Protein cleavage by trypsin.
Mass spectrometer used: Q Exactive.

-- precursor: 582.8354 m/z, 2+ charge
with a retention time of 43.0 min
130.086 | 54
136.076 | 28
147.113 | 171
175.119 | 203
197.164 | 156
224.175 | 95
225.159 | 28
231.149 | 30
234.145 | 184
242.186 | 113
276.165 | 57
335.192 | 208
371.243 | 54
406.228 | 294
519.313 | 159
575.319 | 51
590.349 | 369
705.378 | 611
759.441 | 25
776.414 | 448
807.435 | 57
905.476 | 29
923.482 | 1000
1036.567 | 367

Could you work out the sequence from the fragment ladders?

The precursor has m/z 582.8354 and charge 2+, which gives a neutral mass of 1163.656 Da.

Reading from the C-terminal end, the y series starts at water plus a proton (19.018):
y1 147.113: +128.095 = K
y2 234.145: +87.032 = S
y3 335.192: +101.047 = T
y4 406.228: +71.036 = A
y5 519.313: +113.085 = L/I
y6 590.349: +71.036 = A
y7 705.378: +115.029 = D
y8 776.414: +71.036 = A
y9 923.482: +147.068 = F
y10 1036.567: +113.085 = L/I
Taking the last y ion from MH+ leaves 128.10 = K

b ions: N-terminus first, starting mass one proton (1.007):
b2 242.186: +241.179 = possibly K + L/I (order not shown)
b(n) 575.319: +333.133 = possibly F + W, or M(+15.99) + W (order not shown)
b(n) 759.441: +184.122 = possibly A + L/I (order not shown)

Record: peptide KLFADAIATSK, matched; mass 1163.655 Da, calculated. The ladders do not distinguish L from I.

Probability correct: 99%
Labelled peaks: 147.113 = y1+ +K; 234.145 = y2+ +S; 335.192 = y3+ +T; 406.228 = y4+ +A; 519.313 = y5+ +I; 590.349 = y6+ +A; 705.378 = y7+ +D; 776.414 = y8+ +A; 923.482 = y9+ +F; 1036.567 = y10+ +L; 242.186 = b2+ +KL; 575.319 = b5+ +FAD; 759.441 = b7+ +AI; 130.086 = y1-NH3+; 905.476 = y9-H2O+; 224.175 = b2-H2O+; 225.159 = b2-NH3+; 371.243 = b3-H2O+